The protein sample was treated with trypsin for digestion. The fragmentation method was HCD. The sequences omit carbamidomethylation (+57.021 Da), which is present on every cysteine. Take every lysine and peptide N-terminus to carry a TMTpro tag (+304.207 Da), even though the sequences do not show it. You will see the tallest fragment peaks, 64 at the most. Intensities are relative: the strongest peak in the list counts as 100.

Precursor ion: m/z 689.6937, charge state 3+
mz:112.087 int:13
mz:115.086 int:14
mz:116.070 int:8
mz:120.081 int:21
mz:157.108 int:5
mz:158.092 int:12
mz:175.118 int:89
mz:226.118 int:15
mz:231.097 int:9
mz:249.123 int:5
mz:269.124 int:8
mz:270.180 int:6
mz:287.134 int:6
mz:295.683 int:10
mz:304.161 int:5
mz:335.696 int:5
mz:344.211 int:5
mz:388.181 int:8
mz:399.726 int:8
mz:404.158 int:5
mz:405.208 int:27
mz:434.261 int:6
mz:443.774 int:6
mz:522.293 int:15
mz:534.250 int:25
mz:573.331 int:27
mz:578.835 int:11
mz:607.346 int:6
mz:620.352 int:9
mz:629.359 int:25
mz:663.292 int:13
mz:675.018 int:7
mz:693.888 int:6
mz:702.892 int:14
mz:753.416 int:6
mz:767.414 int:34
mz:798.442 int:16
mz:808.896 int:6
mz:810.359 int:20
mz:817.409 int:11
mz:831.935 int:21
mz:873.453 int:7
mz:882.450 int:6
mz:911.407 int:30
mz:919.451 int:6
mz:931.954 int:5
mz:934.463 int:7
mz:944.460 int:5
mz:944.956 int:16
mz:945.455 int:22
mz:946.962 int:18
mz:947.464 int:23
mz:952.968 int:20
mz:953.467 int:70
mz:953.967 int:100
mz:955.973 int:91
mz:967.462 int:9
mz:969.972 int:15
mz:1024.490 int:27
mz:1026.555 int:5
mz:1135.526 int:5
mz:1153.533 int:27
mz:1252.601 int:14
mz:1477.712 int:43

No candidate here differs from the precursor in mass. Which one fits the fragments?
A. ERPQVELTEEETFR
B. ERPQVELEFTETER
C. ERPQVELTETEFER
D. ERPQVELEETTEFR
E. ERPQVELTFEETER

Answer: E

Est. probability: 0.99
Explained peaks: 112.087 [imm(R-NH3)]; 120.081 [imm(F)]; 157.108 [y1-H2O+]; 158.092 [y1-NH3+]; 175.118 [y1+]; 226.118 [internal PQ]; 231.097 [internal ET]; 249.123 [internal TF]; 287.134 [y2-NH3+]; 295.683 [b2++]; 304.161 [y2+]; 335.696 [b3-NH3++]; 344.211 [b3++]; 388.181 [y3-NH3+]; 399.726 [b4-NH3++]; 405.208 [y3+]; 522.293 [b6++]; 534.250 [y4+]; 573.331 [b2-NH3+]; 578.835 [b7++]; 620.352 [b8-H2O++]; 629.359 [b8++]; 663.292 [y5+]; 693.888 [b9-H2O++]; 702.892 [b9++]; 767.414 [b10++]; 798.442 [b4-NH3+]; 808.896 [y13-NH3++]; 810.359 [y6+]; 817.409 [y13++]; 831.935 [b11++]; 873.453 [b12-H2O++]; 882.450 [b12++]; 911.407 [y7+]; 1024.490 [y8+]; 1026.555 [b6-NH3+]; 1135.526 [y9-H2O+]; 1153.533 [y9+]; 1252.601 [y10+]; 1477.712 [y12+]